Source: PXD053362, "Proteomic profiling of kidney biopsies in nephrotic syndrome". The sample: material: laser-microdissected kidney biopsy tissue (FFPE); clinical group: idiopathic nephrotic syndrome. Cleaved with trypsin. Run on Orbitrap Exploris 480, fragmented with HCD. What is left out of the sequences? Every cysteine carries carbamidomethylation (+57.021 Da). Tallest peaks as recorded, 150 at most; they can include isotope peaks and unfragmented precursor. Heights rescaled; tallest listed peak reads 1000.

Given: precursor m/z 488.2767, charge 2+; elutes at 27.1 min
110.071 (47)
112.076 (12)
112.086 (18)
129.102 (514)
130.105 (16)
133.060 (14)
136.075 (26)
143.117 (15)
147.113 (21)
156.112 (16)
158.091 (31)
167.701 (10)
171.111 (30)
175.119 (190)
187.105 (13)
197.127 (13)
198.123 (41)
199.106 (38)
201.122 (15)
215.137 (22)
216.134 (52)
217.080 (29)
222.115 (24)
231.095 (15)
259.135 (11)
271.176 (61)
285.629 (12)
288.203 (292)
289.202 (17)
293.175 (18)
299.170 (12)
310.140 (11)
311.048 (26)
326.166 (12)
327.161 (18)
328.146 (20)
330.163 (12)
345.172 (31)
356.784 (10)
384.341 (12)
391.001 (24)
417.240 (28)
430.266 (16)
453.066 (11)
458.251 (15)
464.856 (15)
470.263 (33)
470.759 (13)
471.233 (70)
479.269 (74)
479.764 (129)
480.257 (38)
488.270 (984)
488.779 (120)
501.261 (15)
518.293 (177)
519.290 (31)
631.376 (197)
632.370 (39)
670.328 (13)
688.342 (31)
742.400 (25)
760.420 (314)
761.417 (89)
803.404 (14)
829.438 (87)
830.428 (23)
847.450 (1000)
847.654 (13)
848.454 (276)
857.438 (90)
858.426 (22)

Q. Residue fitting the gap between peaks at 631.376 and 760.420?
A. The gap comes to 129.044. The residue that fits is glutamate (E), residue mass 129.043.

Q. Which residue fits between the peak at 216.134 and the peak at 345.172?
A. Observed 129.038, residue mass 129.043, matched to glutamate (E).

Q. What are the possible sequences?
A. KSEITELR
Match confidence: 0.99
Could also be: none

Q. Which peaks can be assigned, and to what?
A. 175.119 y1, 288.203 y2, 417.240 y3, 518.293 y4, 631.376 y5, 760.420 y6, 847.450 y7, 216.134 b2, 345.172 b3, 688.342 b6, 158.091 y1-NH3, 271.176 y2-NH3, 501.261 y4-NH3, 742.400 y6-H2O, 829.438 y7-H2O, 830.428 y7-NH3, 198.123 b2-H2O, 199.106 b2-NH3, 328.146 b3-NH3, 479.269 parent-H2O²⁺, 479.764 parent-NH3²⁺, 197.127 internal IT-H2O, 215.137 internal IT, 217.080 internal SE, 231.095 internal TE, 330.163 internal SEI, 112.086 imm. R-NH3, 761.417 y6 iso1, 848.454 y7 iso1